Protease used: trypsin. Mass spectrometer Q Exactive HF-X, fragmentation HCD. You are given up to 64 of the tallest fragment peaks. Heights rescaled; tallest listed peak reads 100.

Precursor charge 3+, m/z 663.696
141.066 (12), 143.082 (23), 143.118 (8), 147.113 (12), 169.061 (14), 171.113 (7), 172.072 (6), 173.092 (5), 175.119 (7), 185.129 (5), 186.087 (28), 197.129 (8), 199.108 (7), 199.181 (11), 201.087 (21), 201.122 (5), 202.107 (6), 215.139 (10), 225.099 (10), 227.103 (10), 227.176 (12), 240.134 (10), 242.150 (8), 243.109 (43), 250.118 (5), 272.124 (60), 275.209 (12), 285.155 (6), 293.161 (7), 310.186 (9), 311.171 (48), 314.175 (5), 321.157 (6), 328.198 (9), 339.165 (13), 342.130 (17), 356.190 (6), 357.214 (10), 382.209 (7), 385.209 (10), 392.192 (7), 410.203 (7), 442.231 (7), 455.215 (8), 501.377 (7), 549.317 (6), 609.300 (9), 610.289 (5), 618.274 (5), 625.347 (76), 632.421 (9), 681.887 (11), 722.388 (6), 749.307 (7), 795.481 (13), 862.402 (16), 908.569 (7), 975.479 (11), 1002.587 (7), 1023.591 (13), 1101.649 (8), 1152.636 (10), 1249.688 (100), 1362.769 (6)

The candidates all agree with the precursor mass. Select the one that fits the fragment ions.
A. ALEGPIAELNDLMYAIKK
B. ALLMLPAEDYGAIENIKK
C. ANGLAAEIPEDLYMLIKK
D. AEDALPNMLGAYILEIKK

C, i.e. ANGLAAEIPEDLYMLIKK.

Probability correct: 0.99
Identified fragments: 1249.688 = y10, 625.347 = y10++, 272.124 = int AAE, 243.109 = b3, 186.087 = b2, 143.082 = int AA, 201.087 = int AE, 342.130 = int PED, 169.061 = b2-NH3, 1023.591 = y8, 795.481 = y6, 339.165 = b4-NH3, 147.113 = y1, 275.209 = y2, 227.176 = int LI, 199.181 = int LI-CO, 681.887 = y11++, 225.099 = b3-H2O, 227.103 = int PE, 385.209 = int LAAE, 1152.636 = y9, 632.421 = y5, 609.300 = b7-H2O, 328.198 = a4, 242.150 = int GLA, 143.118 = int GL-CO, 455.215 = int IPED, 908.569 = y7, 199.108 = int PE-CO, 171.113 = int GL, 501.377 = y4, 410.203 = b5-NH3, 172.072 = int NG, 1362.769 = y11, 356.190 = b4, 285.155 = int NGL, 722.388 = b8-H2O, 173.092 = int AE-CO, 618.274 = int PEDLY, 185.129 = int LA, 610.289 = b7-NH3